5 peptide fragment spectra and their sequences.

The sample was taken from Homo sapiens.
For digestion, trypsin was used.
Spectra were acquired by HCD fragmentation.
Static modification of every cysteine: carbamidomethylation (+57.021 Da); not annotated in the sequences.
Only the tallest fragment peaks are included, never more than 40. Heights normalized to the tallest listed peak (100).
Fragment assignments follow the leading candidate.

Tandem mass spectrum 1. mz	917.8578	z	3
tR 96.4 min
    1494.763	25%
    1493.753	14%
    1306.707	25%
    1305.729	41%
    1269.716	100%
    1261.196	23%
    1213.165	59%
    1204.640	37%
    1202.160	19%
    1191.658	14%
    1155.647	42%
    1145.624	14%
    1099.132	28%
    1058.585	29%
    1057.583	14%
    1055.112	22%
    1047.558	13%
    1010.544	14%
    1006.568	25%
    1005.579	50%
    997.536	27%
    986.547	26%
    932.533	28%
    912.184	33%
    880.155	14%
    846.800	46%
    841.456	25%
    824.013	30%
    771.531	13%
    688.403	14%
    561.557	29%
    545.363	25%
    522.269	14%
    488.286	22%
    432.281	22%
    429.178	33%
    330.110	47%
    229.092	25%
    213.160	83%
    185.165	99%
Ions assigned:
  432.281 y4
  545.363 y5 +L
  771.531 y7 +LI
  824.013 y14^2
  1005.579 y17^2 +FSE
  1055.112 y18^2 +V
  1155.647 y20^2 +NS
  1213.165 y21^2 +D
  1269.716 y22^2 +L
  213.160 b2 +IV
  1204.640 y21-17^2
  1261.196 y22-17^2
  1493.753 b13-18
  1202.160 b21-17^2
  185.165 a2
  1494.763 b13-18 iso1
Assignment: IVLDNSVFSEHRNLQNLLILTAIK picked at isotope +1 - 90%
PTMs: none

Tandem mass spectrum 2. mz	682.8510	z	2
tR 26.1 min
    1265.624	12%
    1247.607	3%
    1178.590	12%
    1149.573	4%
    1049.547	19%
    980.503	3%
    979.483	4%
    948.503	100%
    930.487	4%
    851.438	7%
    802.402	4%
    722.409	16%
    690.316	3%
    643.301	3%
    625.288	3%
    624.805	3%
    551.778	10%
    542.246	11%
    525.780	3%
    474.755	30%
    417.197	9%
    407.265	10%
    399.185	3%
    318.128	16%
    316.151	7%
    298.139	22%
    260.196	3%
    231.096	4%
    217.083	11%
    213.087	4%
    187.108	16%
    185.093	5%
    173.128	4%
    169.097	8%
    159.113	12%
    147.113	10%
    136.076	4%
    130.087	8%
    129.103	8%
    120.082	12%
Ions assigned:
  147.113 y1 +K
  260.196 y2 +L
  407.265 y3 +F
  722.409 y6 +SLD
  851.438 y7 +E
  948.503 y8 +P
  474.755 y8^2
  1049.547 y9 +T
  1178.590 y10 +Q(deam)
  1265.624 y11 +S
  187.108 b2 +VS
  316.151 b3 +Q(deam)
  417.197 b4 +T
  643.301 b6 +PE
  129.103 y1-18
  130.087 y1-17
  930.487 y8-18
  1247.607 y11-18
  624.805 y11-17^2
  169.097 b2-18
  298.139 b3-18
  399.185 b4-18
  625.288 b6-18
  159.113 a2
  213.087 int. Q(deam)T-18
  217.083 int. SQ(deam)
  231.096 int. Q(deam)T
  318.128 int. SQ(deam)T
  542.246 int. PESLD
  120.082 Imm-F
Assignment: VSQ(deam)TPESLDFLK - 99%
PTMs: deamidation on Q3

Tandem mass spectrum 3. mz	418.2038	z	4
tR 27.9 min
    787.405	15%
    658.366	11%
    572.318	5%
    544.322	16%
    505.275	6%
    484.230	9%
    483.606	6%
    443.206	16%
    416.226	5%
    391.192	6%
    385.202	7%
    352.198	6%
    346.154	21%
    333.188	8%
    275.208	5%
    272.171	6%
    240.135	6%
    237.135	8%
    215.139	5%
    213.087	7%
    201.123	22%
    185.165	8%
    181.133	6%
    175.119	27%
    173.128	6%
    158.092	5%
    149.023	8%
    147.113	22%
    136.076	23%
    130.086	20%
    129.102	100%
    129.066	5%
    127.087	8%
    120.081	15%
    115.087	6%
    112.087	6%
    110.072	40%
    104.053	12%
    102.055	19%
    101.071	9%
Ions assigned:
  147.113 y1 +K
  544.322 y5
  658.366 y6 +N
  787.405 y7 +E
  346.154 b3 +KGC
  443.206 b4 +P
  129.102 y1-18
  130.086 y1-17
  385.202 y7-18^2
  102.055 Imm-E
  112.087 Imm-R-17
Assignment: KGCPPDDIENPRGSK - 90%
PTMs: only the fixed ones

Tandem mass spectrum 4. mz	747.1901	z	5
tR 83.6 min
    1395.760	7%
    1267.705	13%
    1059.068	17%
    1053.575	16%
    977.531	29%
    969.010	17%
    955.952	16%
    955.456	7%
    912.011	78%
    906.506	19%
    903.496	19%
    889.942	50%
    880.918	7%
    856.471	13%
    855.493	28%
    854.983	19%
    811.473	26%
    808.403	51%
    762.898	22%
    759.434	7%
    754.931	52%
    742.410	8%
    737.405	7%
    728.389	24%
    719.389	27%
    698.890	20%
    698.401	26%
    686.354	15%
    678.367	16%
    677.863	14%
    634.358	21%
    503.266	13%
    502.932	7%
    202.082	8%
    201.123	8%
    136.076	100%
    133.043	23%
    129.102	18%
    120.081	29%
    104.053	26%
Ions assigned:
  759.434 y6
  906.506 y7 +F
  1053.575 y8 +F
  1267.705 y10 +TL
  634.358 y10^2
  1395.760 y11 +Q
  698.401 y11^2
  754.931 y12^2 +L
  811.473 y13^2 +L
  854.983 y14^2 +S
  912.011 y15^2 +N
  977.531 y16^2 +M
  1059.068 y17^2 +Y
  686.354 b6
  856.471 b8 +GL
  677.863 b13^2
  728.389 b14^2 +T
  808.403 b15^2 +C
  889.942 b16^2 +Y
  955.456 b17^2 +M
  129.102 y1-18
  742.410 y6-17
  903.496 y15-17^2
  969.010 y16-17^2
  719.389 b14-18^2
  880.918 b16-18^2
  201.123 int. SL
  202.082 int. NS
  104.053 Imm-M
  120.081 Imm-F
  133.043 Imm-C(cam)
  136.076 Imm-Y
  678.367 b13^2 iso1
  955.952 b17^2 iso1
Assignment: KHTGYVGLKNQGATCYMNSLLQTLFFTNQLRK - 90%
PTMs: only the fixed ones

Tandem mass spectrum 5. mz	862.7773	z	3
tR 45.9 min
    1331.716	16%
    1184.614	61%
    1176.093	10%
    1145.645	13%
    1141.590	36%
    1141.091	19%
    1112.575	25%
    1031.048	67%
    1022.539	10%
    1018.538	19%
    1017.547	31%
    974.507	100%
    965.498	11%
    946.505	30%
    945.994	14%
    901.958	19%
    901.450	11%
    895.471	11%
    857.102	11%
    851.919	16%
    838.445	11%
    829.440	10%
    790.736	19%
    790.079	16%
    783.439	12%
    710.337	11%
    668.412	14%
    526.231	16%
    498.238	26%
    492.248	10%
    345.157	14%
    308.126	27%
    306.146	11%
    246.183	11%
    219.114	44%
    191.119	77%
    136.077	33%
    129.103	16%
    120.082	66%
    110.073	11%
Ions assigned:
  246.183 y2 +VK
  668.412 y6
  783.439 y7 +D
  946.505 y8 +Y
  1017.547 y9 +A
  1145.645 y10 +K
  1331.716 y11 +W
  895.471 y15^2
  945.994 y16^2 +T
  974.507 y17^2 +G
  1031.048 y18^2 +L
  1112.575 y19^2 +Y
  1141.091 y20^2 +G
  1184.614 y21^2 +S
  790.079 y21^3
  219.114 b2 +AF
  306.146 b3 +S
  526.231 b5 +GY
  129.103 y1-18
  829.440 y14-17^2
  965.498 y17-18^2
  1022.539 y18-17^2
  1176.093 y21-17^2
  345.157 b4-18
  191.119 a2
  498.238 a5
  857.102 p-17^3
  308.126 int. SGY
  110.073 Imm-H
  120.082 Imm-F
  136.077 Imm-Y
  1141.590 y20^2 iso1
Assignment: AFSGYLGTDQSKWKAYDATHLVK - 99%
PTMs: none